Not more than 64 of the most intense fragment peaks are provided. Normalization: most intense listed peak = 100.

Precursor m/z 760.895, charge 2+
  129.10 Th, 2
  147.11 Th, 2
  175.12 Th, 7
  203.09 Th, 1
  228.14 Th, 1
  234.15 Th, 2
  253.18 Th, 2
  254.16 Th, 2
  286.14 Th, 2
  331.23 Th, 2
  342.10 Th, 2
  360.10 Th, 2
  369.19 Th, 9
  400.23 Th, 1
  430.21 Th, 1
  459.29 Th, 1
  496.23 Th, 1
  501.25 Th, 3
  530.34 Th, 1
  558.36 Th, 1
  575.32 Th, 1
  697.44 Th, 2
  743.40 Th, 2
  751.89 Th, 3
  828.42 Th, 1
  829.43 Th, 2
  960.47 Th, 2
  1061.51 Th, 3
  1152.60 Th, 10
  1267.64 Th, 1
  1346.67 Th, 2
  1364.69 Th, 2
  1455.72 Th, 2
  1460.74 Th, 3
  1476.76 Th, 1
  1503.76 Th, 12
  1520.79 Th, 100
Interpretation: RPDGPHTTELIER
Confidence: 90%
Elemental formula: C64H105N21O22
Theoretical neutral mass: 1519.7743 Da
Source protein: 3-dehydroquinate synthase (aroB1, A0ABY3ZCV8)
Residues: 213-225
Organism: Streptomyces rimosus
Measured neutral mass: 1519.775 Da
Ion assignments: y1 at 175.12, y4 at 530.34, y10 at 1152.60, y11 at 1267.64, y12 at 1364.69, b2 at 254.16, b3 at 369.19, b9^2 at 496.23, b12 at 1346.67, y6-NH3 at 743.40, precursor-H2O^2 at 751.89, precursor at 1520.79

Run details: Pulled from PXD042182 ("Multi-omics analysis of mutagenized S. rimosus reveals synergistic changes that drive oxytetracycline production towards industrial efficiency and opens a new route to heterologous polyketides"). Material from Streptomyces rimosus subsp. rimosus was analysed. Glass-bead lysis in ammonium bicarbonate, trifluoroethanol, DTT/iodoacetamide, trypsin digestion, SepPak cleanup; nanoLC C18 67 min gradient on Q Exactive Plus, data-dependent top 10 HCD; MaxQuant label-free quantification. Conditions of this sample: material: cells. Digestion of the proteins employed trypsin. Fragments with a clear isotope pattern were recalculated as singly charged ions.